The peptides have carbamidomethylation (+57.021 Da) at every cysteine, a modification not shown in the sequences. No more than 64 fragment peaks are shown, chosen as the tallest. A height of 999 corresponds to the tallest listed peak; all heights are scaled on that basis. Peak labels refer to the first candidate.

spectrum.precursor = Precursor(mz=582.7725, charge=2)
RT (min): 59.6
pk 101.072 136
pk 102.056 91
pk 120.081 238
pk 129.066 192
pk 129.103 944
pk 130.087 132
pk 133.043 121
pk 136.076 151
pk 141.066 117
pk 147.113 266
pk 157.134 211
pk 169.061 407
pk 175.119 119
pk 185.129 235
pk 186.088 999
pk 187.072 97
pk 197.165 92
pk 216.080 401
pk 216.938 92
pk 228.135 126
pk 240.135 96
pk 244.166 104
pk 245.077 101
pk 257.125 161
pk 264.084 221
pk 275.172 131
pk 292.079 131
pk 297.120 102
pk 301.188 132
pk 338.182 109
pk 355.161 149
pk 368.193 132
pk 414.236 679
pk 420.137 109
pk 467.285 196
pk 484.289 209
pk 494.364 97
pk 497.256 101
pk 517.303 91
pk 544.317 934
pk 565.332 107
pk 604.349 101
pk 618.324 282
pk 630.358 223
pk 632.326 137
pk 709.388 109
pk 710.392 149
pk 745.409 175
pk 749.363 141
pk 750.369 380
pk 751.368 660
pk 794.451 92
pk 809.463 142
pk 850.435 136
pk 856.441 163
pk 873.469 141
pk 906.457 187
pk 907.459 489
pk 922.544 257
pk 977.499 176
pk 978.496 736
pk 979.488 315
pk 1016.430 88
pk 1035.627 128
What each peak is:
m/z 147.113: y1 +K
m/z 275.172: y2 +Q
m/z 517.303: y4 +LE
m/z 632.326: y5 +D
m/z 745.409: y6 +L
m/z 873.469: y7 +Q
m/z 292.079: b2 +CM
m/z 420.137: b3 +Q
m/z 129.103: y1-H2O
m/z 130.087: y1-NH3
m/z 856.441: y7-NH3
m/z 133.043: a1
m/z 264.084: a2
m/z 101.072: immonium Q
m/z 102.056: immonium E
Interpretation: CMQLDLEQK
Conf.: 0.90
Molecular formula: C47H81N13O17S2; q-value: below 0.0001; From protein: Tripartite motif-containing protein 16 (Trim16, Q99PP9); Location: 170-178; Taxon: Mus musculus; Precursor neutral mass: 1163.530 Da; Order not shown by the fragments: C1-M2, L6-E7

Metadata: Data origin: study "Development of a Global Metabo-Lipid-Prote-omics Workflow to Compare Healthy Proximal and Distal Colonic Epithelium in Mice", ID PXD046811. The material is from Mus musculus. The sample: genotype: wild type; health: healthy. Protein digestion was performed with trypsin. MS instrument: Q Exactive HF-X | fragmentation: HCD.